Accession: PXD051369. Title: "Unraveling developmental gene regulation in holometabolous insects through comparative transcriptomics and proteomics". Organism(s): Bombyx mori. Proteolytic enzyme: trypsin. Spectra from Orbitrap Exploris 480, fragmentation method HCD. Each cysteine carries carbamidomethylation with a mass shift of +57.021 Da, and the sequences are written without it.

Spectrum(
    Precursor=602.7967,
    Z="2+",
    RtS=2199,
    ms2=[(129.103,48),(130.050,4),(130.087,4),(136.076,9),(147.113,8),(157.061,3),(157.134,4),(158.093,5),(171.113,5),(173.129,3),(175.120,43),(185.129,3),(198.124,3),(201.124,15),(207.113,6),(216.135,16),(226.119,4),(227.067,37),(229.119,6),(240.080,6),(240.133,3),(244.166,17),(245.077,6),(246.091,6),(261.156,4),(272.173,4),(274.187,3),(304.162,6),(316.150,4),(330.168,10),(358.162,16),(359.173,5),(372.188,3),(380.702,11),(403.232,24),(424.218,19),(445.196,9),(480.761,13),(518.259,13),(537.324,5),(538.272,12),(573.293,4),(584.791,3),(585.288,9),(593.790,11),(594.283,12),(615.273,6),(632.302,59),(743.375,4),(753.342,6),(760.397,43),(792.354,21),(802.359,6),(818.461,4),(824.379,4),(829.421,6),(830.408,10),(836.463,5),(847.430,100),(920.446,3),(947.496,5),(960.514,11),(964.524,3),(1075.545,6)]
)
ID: (ac)-SDLSKNDVER 0.99
Calculated monoisotopic mass: 1203.5731 Da
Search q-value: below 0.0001
Residues whose order the peaks leave open: none
Ion assignments: 130.050: b1 | 158.093: y1-NH3 | 173.129: int(LS-CO) | 175.120: y1 | 198.124: int(SK-H2O) | 201.124: int(LS) | 216.135: int(SK) | 227.067: b2-H2O | 229.119: int(DL) | 245.077: b2 | 304.162: y2 | 316.150: int(DLS) | 330.168: a3 | 358.162: b3 | 372.188: y6-NH3++ | 380.702: y6++ | 403.232: y3 | 424.218: y7++ | 445.196: b4 | 480.761: y8++ | 518.259: y4 | 538.272: y9++ | 573.293: b5 | 593.790: precursor-H2O++ | 594.283: precursor-NH3++ | 615.273: y5-NH3 | 632.302: y5 | 743.375: y6-NH3 | 760.397: y6 | 802.359: b7 | 829.421: y7-H2O | 830.408: y7-NH3 | 847.430: y7 | 960.514: y8 | 1075.545: y9